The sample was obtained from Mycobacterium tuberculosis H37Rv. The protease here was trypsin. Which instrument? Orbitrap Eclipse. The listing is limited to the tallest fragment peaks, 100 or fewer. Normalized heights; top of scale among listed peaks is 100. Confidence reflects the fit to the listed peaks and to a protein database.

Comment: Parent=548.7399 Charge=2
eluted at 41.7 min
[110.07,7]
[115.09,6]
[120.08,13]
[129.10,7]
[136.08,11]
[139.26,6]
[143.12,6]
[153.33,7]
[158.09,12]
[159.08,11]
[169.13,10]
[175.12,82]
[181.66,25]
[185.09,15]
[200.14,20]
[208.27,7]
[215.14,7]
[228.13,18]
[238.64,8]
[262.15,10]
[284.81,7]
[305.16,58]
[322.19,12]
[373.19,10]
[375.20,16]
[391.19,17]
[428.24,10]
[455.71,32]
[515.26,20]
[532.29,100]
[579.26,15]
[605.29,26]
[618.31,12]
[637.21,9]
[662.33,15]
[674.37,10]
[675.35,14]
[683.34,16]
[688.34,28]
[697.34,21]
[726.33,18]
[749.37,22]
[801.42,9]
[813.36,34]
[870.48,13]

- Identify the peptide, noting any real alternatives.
  DAPSFEAM(ox)GR
How sure: 99%

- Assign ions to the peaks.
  {"imm(F)": 120.08, "y1-NH3": 158.09, "a2": 159.08, "y1": 175.12, "y8^2": 455.71, "y5-CH4SO": 515.26, "y5": 579.26, "y6-CH4SO": 662.33, "y6": 726.33, "y7-CH4SO": 749.37, "y7": 813.36}

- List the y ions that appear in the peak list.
  y1, y5, y6, y7 and y8.

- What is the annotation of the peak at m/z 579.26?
  m/z 579.26 = y5; the last 5 residues (EAMGR), charge 1+.

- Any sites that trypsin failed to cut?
  None were missed.